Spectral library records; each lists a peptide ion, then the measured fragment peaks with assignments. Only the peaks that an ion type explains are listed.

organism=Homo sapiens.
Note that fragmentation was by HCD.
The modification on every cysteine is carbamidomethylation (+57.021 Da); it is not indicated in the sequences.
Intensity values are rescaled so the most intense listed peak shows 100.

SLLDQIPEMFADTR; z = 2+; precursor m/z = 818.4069
120.081|3 imm(F)
173.128|19 a2
175.119|4 y1
201.123|23 b2
227.102|3 int PE
229.118|4 int LD
244.093|10 int DQ
259.139|2 y2-NH3
276.166|42 y2
296.197|4 b3-H2O
314.207|8 b3
342.202|2 int LLD
357.177|18 int LDQ
358.144|3 int PEM
391.194|2 y3
429.233|6 b4
462.231|1 y4
483.722|3 y8^2+
539.285|3 b5-H2O
557.292|6 b5
609.301|4 y5
652.369|3 b6-H2O
740.340|8 y6
869.384|3 y7
949.412|2 y8-NH3
966.434|100 y8
1079.522|10 y9
1207.586|5 y10
1322.599|9 y11
Assignment confidence: 0.99

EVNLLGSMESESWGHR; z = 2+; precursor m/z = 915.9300
110.072|76 imm(H)
175.120|32 y1
199.182|5 int LL-CO
200.141|12 int NL-CO
201.125|8 a2
211.109|6 b2-H2O
214.121|5 int VN
227.177|5 int LL
228.136|8 int NL
325.152|51 b3-H2O
343.163|59 b3
369.203|12 y3
428.255|17 a4
438.239|16 b4-H2O
456.247|24 b4
642.314|7 y5
688.313|4 y12^2+
987.438|14 y8
1118.475|24 y9
1205.514|19 y10
1244.528|6 y11-H2O
1262.526|100 y11
1375.607|40 y12
Assignment confidence: 0.99

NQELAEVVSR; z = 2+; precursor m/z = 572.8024
158.092|7 y1-NH3
175.119|19 y1
187.107|3 int VS
199.144|2 int VV
201.087|6 int AE
226.082|44 b2-NH3
243.109|56 b2
243.132|3 int EL
245.124|3 y2-NH3
262.151|14 y2
300.155|7 int AEV
314.171|11 int ELA
355.124|15 b3-NH3
361.219|20 y3
372.151|37 b3
460.287|34 y4
468.209|5 b4-NH3
485.237|5 b4
506.775|9 y9-H2O^2+
538.261|2 b5-H2O
589.330|44 y5
642.359|3 y6-H2O
660.367|97 y6
773.448|81 y7
884.488|12 y8-H2O
902.492|100 y8
1013.531|5 y9-NH3
Assignment confidence: 0.99

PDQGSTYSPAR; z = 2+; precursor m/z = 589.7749
136.075|51 imm(Y)
141.102|6 int PA-CO
169.097|3 int PA
171.077|4 int ST-H2O
175.119|22 y1
185.092|31 a2
189.086|9 int ST
213.087|62 b2
244.092|6 int DQ
265.120|5 int TY
313.149|6 a3
326.180|4 y3-NH3
341.144|35 b3
343.208|33 y3
430.239|40 y4
467.187|8 b5-H2O
474.731|22 y9-H2O^2+
593.305|36 y5
694.348|42 y6
781.381|41 y7
838.401|100 y8
949.439|24 y9-NH3
966.464|78 y9
1081.488|74 y10
Assignment confidence: 0.99